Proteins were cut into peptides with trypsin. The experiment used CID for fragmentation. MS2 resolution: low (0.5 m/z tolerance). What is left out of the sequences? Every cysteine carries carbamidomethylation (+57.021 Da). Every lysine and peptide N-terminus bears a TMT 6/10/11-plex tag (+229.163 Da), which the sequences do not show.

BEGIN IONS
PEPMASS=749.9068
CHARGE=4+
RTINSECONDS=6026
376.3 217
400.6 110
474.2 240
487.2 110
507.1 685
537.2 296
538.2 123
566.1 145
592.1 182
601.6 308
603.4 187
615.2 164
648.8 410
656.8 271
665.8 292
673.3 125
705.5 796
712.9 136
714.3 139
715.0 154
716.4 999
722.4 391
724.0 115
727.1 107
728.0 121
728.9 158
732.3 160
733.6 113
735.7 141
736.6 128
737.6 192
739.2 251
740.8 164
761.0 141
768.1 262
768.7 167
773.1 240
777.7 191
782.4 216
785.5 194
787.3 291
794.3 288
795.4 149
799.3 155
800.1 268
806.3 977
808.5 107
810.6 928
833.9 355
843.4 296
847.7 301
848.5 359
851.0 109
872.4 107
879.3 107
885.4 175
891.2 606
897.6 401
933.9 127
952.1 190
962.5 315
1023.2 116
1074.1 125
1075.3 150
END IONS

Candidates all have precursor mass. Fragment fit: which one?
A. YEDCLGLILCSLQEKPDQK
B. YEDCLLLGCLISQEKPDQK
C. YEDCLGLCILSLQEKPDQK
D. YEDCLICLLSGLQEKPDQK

YEDCLICLLSGLQEKPDQK, candidate D.

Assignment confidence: 99%
Assignments: 376.3 is y1, 716.4 is y4, 722.4 is y8²⁺, 851.0 is y11²⁺, 705.5 is b9²⁺, 777.7 is b11²⁺, 833.9 is b12²⁺, 962.5 is b14²⁺